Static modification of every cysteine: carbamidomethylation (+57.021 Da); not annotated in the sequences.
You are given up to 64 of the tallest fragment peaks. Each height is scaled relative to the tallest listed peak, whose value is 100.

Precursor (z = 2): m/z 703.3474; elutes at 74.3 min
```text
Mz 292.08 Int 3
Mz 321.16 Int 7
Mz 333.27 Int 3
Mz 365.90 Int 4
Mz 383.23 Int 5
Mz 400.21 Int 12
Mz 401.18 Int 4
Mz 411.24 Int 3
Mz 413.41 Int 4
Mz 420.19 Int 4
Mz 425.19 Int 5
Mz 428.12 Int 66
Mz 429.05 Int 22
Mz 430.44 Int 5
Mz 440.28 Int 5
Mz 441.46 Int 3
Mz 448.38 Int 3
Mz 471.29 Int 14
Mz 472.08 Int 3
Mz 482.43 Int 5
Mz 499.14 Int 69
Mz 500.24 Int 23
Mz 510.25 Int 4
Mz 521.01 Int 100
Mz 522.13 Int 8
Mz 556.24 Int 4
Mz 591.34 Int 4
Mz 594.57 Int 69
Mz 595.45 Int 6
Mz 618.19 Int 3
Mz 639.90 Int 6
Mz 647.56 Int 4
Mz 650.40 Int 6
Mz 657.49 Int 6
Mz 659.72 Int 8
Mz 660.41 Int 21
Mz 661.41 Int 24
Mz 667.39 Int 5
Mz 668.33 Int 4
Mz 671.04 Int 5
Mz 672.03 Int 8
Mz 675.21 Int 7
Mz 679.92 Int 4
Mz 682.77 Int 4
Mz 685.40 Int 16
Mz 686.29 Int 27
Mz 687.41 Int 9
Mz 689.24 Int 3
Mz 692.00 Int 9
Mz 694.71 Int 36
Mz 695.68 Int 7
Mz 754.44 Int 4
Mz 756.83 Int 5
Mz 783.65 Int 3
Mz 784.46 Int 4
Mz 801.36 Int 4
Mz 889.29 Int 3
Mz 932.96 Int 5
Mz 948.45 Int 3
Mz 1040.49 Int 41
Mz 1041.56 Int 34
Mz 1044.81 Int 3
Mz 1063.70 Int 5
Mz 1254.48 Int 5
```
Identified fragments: 420.19 [y4] | 1040.49 [y9] | 521.01 [y9^2] | 594.57 [y10^2] | 694.71 [precursor-18^2] | 1041.56 [y9 13C]
Ranking: {"AFFPCFDTPAVK[Label:13C(6)]": "very likely"}
Modified residues: a heavy SILAC label on K12 | Chemical formula: C61[13C]6H94N14O17S | Precursor mass error: -2.9 ppm | Explained intensity: 35% | Bonds covered: 3 of 11 | Precursor neutral mass: 1404.680 Da | Order taken from the database: A1-F2, P4-T8, P9-K12

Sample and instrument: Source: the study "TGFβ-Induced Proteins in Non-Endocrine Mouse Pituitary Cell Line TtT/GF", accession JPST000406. The origin of the sample is Mus musculus. Sample conditions: strain: TtT/GF; material: cultured cells; silac mix: vehicle (light) and TGFβ (heavy); fraction: fraction 13. Digestion: trypsin. Instrument | LTQ Orbitrap. Fragment tolerance: 0.5 m/z.